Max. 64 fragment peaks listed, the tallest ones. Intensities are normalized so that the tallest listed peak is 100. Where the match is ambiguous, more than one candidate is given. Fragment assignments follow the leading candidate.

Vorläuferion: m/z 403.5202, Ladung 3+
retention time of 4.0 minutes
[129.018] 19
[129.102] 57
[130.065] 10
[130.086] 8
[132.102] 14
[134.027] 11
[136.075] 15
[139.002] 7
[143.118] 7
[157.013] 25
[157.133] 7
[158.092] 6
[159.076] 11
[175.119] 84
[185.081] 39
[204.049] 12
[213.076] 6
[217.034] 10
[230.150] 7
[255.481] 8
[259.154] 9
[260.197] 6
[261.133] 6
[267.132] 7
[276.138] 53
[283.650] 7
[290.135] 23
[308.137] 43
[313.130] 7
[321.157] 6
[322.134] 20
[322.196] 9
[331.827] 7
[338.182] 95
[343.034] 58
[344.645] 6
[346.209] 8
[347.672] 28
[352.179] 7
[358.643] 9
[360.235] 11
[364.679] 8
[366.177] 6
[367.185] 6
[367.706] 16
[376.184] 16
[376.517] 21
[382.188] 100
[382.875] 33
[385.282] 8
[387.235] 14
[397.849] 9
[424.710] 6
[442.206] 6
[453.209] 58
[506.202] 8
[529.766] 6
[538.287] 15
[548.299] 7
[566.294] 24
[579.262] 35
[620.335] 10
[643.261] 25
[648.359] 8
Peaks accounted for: 175.119 y1; 338.182 y2; 453.209 y3; 566.294 y4; 283.650 y4^2; 352.179 y5^2; 506.202 b4; 643.261 b5; 322.134 b5^2; 158.092 y1-17; 321.157 y2-17; 442.206 b4-64; 579.262 b5-64; 313.130 b5-18^2; 382.188 precursor-64^3; 397.849 precursor-17^3; 366.177 internal-DHI; 136.075 Y immonium
Peptide candidates: {"SM(+15.99)RDHIDYR": 0.99}
Modified residues: oxidation on M2 | Formula: C49H77N17O17S | Mass error: -1.4 ppm | Bond coverage: 5 of 8 | Source protein: Target of EGR1 protein 1 (TOE1, Q96GM8) | Species: Homo sapiens | Observed mass: 1207.539 Da

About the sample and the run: Source organism: Homo sapiens. Sample details: strain: LP-1; material: cell line MHC class I immunopeptides; extract: 50% acetonitrile C18 elution. Measurement was carried out with no protease digestion. Fragment spectra were generated by HCD and measured on Q Exactive.